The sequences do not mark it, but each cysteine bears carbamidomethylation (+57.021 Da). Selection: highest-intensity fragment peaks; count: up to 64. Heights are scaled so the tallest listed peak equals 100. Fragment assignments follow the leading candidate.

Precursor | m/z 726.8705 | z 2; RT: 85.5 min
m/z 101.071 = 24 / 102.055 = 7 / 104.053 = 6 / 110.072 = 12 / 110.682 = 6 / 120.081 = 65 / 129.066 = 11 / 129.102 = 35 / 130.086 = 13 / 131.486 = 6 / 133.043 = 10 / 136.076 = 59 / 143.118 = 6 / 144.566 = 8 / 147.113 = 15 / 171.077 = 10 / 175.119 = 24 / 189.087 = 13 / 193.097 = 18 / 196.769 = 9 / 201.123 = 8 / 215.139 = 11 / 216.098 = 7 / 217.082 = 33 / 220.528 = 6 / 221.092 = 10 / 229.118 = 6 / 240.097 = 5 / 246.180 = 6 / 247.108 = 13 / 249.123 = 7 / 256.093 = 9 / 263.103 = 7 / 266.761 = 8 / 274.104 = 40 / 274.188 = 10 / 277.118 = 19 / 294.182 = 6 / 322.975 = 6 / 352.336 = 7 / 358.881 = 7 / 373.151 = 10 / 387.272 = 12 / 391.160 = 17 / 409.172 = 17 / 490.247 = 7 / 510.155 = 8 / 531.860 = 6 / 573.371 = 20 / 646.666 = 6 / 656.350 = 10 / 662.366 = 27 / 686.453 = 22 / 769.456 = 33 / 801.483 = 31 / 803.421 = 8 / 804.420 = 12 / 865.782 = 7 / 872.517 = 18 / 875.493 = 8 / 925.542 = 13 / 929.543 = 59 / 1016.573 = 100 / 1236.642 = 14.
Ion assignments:
* 101.071 = int. GA-CO
* 129.066 = int. GA
* 136.076 = immonium Y
* 175.119 = y1+
* 189.087 = a2+
* 193.097 = int. GY-CO
* 201.123 = int. IS
* 216.098 = int. SGA
* 217.082 = b2+
* 221.092 = int. GY
* 229.118 = int. DI
* 256.093 = b3-H2O+
* 274.104 = b3+
* 274.188 = y2+
* 387.272 = y3+
* 573.371 = y5+
* 686.453 = y6+
* 801.483 = y7+
* 872.517 = y8+
* 929.543 = y9+
* 1016.573 = y10+
Candidates:
- TDGYSGADISVIVR	99%
Mods: none
Formula: C62H101N17O23
Precursor error: +0.6 ppm
Intensity explained: 51%
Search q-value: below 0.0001
Protein match: vesicle-fusing ATPase (vps4b, A0A8C4EU96)
Protein positions: 398-411
Observed mass: 1451.726 Da
Order not fixed by the main ion series: T1-D2, S10-V11

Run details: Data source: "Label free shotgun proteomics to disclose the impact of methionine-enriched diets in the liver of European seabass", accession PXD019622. The sample is from Dicentrarchus labrax. Digestion of the proteins employed trypsin. Analysis was carried out on Q Exactive.